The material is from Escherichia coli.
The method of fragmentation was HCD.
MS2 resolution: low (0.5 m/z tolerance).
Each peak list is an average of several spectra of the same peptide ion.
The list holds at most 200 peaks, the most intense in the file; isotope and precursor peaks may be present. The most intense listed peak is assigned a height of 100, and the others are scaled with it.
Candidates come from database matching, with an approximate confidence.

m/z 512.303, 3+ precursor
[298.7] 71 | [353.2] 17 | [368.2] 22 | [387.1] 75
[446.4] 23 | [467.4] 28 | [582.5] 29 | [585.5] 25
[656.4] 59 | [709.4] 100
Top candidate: SEAALLAAVLPNPLR (highly likely, 90%)
Modifications: none
Monoisotopic mass: 1533.8879 Da
Intensity explained: 62%
Organism: Escherichia coli
Order taken from the database: S1-L6, A8-V9, P11-R15
Matched peaks:
y5++	298.7
y3-NH3+	368.2
b6+	585.5
b7+	656.4
y6+	709.4